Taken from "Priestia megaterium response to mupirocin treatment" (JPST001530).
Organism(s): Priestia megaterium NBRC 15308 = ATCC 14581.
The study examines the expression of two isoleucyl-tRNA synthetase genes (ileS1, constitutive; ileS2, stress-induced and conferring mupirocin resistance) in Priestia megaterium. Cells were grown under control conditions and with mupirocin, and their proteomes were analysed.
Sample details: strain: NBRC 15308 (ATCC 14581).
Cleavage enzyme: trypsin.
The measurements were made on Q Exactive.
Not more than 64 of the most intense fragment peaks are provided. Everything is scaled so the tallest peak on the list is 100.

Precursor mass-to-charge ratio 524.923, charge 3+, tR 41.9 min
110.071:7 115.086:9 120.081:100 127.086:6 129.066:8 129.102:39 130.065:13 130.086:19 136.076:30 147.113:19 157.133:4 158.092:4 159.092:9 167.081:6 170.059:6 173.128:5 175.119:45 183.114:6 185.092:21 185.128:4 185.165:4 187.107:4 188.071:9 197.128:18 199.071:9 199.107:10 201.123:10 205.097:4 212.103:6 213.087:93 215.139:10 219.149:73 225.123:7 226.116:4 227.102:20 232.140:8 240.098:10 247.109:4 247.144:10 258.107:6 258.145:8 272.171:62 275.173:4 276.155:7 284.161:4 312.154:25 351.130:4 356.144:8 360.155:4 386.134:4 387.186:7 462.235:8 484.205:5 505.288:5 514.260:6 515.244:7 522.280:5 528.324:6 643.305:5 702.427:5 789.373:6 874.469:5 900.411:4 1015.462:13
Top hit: VFPDVPEEQQQEK [highly likely]
Chemical formula: C69H105N17O25
Explained intensity: 41%
Measured neutral mass: 1571.747 Da
Order taken from the database: V1-F2, P3-V5, P6-E7, E8-Q11
What each peak is:
147.113  y1
276.155  y2
789.373  y6
1015.462  y8
247.144  b2
129.102  y1-H2O
130.086  y1-NH3
258.145  y2-H2O
387.186  y3-NH3
514.260  y4-H2O
515.244  y4-NH3
643.305  y5-NH3
900.411  y7-H2O
219.149  a2
312.154  int(PDV)
356.144  int(PEE)
360.155  int(FPD)
484.205  int(PEEQ)
120.081  imm F